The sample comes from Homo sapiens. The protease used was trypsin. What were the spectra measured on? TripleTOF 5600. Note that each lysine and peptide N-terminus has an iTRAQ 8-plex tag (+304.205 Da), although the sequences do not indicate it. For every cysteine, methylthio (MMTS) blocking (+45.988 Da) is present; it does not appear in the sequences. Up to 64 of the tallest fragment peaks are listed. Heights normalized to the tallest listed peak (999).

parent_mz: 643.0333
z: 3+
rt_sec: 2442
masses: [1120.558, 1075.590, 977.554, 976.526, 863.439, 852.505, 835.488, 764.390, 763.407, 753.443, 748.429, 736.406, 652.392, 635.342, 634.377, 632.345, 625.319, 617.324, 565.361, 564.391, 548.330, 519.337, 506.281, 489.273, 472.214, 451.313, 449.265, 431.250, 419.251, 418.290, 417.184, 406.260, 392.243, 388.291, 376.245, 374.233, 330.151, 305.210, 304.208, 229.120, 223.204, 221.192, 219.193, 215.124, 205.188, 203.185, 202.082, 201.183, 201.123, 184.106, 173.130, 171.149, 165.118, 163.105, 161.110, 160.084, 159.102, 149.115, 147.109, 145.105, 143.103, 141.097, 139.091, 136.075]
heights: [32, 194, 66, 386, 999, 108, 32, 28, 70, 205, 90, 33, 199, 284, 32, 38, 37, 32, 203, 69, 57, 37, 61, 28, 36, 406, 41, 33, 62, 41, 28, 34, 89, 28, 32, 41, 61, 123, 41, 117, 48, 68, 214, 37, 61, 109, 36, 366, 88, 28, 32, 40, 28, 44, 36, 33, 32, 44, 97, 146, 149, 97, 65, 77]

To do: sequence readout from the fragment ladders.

The uncharged mass of the precursor at m/z 643.0333 (3+) is 1926.078 Da.

y ladder as read from the C-terminus, with water plus a proton (19.018) as the base:
y1 451.313: +432.295 = K(+304.21)
y2 565.361: +114.048 = N
y3 652.392: +87.031 = S
y4 753.443: +101.051 = T
y5 852.505: +99.062 = V
Delta (MH+ - last y): 1074.58 = a stretch that the mass alone does not identify

The b ions, taken from the N-terminus, build up from a proton (1.007):
b1 392.243: +391.236 = S with the terminal +304.21
b2 449.265: +57.022 = G
b3 506.281: +57.016 = G
b? 863.439: +357.158 = a stretch that the mass alone does not identify
b? 976.526: +113.087 = L/I
b? 1075.590: +99.064 = V

Result: SGG[357.158 Da]LVVTSNK, incomplete where a mass is shown. Mass does not tell L from I, so L stands for either.

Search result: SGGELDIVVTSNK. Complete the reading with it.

357.158 Da is ELD, whose residues add up to 357.154.
Total: 1926.088 Da calculated, 1926.078 Da from the precursor.

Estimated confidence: very high
Fragment annotation: 451.31 y1, 565.36 y2, 652.39 y3, 753.44 y4, 852.51 y5, 392.24 b1, 449.27 b2, 506.28 b3, 863.44 b6, 976.53 b7, 1075.59 b8, 548.33 y2-NH3, 634.38 y3-H2O, 736.41 y4-NH3, 835.49 y5-NH3, 431.25 b2-H2O, 617.32 b4-H2O, 201.12 internal-VT, 202.08 internal-SN, 305.21 cleaved tag